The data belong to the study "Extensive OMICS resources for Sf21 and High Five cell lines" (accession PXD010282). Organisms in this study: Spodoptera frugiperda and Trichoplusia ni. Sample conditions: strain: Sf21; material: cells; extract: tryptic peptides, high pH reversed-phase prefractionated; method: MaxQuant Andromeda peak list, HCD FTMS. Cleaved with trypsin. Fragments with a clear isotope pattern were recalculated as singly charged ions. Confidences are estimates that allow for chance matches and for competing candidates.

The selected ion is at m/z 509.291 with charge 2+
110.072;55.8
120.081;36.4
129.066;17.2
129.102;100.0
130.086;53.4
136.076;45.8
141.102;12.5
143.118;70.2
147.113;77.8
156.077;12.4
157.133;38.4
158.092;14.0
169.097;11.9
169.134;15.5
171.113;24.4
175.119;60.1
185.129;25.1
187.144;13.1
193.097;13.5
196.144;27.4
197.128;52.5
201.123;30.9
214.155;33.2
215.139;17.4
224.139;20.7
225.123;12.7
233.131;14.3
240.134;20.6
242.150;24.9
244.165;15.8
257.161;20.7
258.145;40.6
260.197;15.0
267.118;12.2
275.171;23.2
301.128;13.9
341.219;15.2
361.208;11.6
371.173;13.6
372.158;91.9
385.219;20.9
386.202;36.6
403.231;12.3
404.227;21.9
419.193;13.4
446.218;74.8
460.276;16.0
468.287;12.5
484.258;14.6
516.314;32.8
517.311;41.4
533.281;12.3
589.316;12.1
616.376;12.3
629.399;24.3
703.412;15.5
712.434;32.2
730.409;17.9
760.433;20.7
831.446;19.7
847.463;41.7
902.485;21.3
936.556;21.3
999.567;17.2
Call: GLSGSVLASAR
Est. probability: 90%
Alternatives: QLM(ox)ILQQK (confidence 5%)
Another sequence also explains some of the peaks.
Mods: none
Chemical formula: C42H76N14O15
Measured neutral mass: 1016.567 Da
Annotation under the best match:
mz,ion
143.118,a2
158.092,y1-NH3
171.113,b2
175.119,y1
240.134,b3-H2O
258.145,b3
404.227,y4
517.311,y5
616.376,y6
703.412,y7
760.433,y8
847.463,y9